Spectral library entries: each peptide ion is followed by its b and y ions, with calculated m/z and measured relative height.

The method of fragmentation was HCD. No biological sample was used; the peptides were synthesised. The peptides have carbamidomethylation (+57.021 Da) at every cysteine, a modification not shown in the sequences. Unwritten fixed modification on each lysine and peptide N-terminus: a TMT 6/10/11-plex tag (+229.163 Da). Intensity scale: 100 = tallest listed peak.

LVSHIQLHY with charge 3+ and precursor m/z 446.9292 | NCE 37
182.081;14 "y1"
319.140;41 "y2"
333.710;61 "b4 2+"
343.254;39 "b1"
390.252;19 "b5 2+"
432.224;6 "y3"
442.323;49 "b2"
454.282;47 "b6 2+"
510.824;4 "b7 2+"
529.355;100 "b3"
560.283;4 "y4"
666.414;61 "b4"
673.367;6 "y5"
779.498;18 "b5"
907.556;8 "b6"
1020.640;2 "b7"

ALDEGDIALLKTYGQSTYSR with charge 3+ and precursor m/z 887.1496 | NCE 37
175.119;53 "y1"
262.151;6 "y2"
301.207;65 "b1"
414.291;29 "b2"
425.214;6 "y3"
529.318;82 "b3"
613.294;12 "y5"
658.361;18 "b4"
710.375;12 "y10 2+"
715.382;6 "b5"
766.917;6 "y11 2+"
798.374;12 "y7"
823.459;12 "y12 2+"
830.409;100 "b6"
850.006;6 "b12 2+"
858.978;12 "y13 2+"
915.520;35 "y14 2+"
931.537;6 "b13 2+"
943.493;18 "b7"
960.048;6 "b14 2+"
961.437;18 "y8"
1001.544;6 "y16 2+"
1014.531;29 "b8"
1024.077;6 "b15 2+"
1062.485;24 "y9"
1066.065;18 "y17 2+"
1123.579;6 "y18 2+"
1127.615;12 "b9"
1240.699;6 "b10"
1243.165;12 "b19 2+"
1419.743;6 "y10"

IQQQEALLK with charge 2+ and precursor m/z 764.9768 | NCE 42
343.254;100 "b1"
376.276;99 "y1"
471.313;76 "b2"
489.360;57 "y2"
599.371;36 "b3"
602.444;27 "y3"
673.481;28 "y4"
727.430;25 "b4"
802.524;16 "y5"
856.473;46 "b5"
927.510;39 "b6"
930.582;9 "y6"
1040.594;21 "b7"
1058.641;4 "y7"
1153.678;6 "b8"
1186.699;5 "y8"

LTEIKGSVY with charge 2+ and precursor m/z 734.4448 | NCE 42
182.081;2 "y1"
343.254;47 "b1"
444.302;29 "b2"
522.347;12 "b5 2+"
550.858;13 "b6 2+"
573.345;100 "b3"
594.374;25 "b7 2+"
643.908;6 "b8 2+"
686.429;34 "b4"
782.461;23 "y5"
895.545;11 "y6"
1024.588;5 "y7"
1100.708;3 "b6"
1125.635;12 "y8"

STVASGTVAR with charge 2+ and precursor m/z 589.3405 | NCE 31
175.119;96 "y1"
246.156;9 "y2"
317.202;27 "b1"
418.250;22 "b2"
503.294;9 "y5"
517.318;32 "b3"
588.355;45 "b4"
590.326;24 "y6"
661.363;54 "y7"
675.387;25 "b5"
732.409;26 "b6"
760.431;37 "y8"
833.457;100 "b7"
861.479;61 "y9"
932.525;59 "b8"
1003.562;77 "b9"

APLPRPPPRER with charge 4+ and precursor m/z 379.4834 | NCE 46
175.119;22 "y1"
279.161;2 "y4 2+"
301.207;100 "b1"
304.162;4 "y2"
327.688;11 "y5 2+"
376.214;8 "y6 2+"
382.753;6 "b5 2+"
398.260;7 "b2"
431.279;2 "b6 2+"
511.344;8 "b3"
557.315;3 "y4"
654.368;4 "y5"
751.421;4 "y6"

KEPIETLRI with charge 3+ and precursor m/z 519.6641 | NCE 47
132.102;10 "y1"
288.203;23 "y2"
294.218;40 "b1 2+"
358.739;89 "b2 2+"
401.287;8 "y3"
407.265;58 "b3 2+"
463.807;66 "b4 2+"
502.335;22 "y4"
528.329;100 "b5 2+"
578.853;25 "b6 2+"
587.428;12 "b1"
631.377;20 "y5"
635.395;13 "b7 2+"
716.471;7 "b2"
744.461;7 "y6"
841.514;30 "y7"
970.557;6 "y8"
1055.650;3 "b5"

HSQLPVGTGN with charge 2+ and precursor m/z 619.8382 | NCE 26
133.061;8 "y1"
190.082;12 "y2"
291.130;7 "y3"
348.151;17 "y4"
367.229;4 "b1"
396.732;12 "b5 2+"
446.266;14 "b6 2+"
447.220;2 "y5"
454.261;3 "b2"
474.777;15 "b7 2+"
525.301;14 "b8 2+"
544.273;50 "y6"
553.811;10 "b9 2+"
582.320;17 "b3"
657.357;4 "y7"
695.404;100 "b4"
792.457;4 "b5"
891.525;61 "b6"
948.546;18 "b7"
1049.594;8 "b8"
1106.616;5 "b9"